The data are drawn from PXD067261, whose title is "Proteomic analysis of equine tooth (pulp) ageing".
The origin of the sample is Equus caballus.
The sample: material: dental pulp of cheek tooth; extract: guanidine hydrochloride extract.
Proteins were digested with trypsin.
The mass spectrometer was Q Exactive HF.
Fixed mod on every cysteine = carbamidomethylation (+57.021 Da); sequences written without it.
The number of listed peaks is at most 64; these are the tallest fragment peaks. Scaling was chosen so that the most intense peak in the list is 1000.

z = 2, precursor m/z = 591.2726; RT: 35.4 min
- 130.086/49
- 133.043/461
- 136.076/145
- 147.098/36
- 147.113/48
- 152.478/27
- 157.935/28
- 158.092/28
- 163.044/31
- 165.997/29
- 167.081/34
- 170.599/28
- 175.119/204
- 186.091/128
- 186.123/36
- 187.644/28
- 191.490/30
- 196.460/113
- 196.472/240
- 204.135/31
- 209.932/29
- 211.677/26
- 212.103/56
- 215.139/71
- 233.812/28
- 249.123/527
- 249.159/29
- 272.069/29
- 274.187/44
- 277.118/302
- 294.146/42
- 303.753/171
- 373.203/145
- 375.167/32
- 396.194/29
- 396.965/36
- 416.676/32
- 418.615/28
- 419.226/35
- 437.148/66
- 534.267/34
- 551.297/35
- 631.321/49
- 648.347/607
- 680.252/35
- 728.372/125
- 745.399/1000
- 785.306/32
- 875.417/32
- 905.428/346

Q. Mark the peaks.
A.
y1+ +R 175.119
y2+ +V 274.187
y4+ +NY 551.297
y5+ +P 648.347
y6+ +P 745.399
y6++ 373.203
y7+ +C 905.428
b2+ +FE 277.118
b3+ +C 437.148
y1-NH3+ 158.092
y4-NH3+ 534.267
y5-NH3+ 631.321
y6-NH3+ 728.372
a2+ 249.123
int(PN) 212.103
int(PNY) 375.167
immonium C(cam) 133.043
immonium Y 136.076

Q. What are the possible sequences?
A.
1. FECPPNYVR	high

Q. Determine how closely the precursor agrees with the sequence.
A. m/z calculated: 591.2740. Resulting error: -2.4 ppm.

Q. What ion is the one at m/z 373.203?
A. The identity of the m/z 373.203 peak is y6++: the last 6 residues (PPNYVR), charge 2+.

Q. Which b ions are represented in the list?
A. b2 and b3.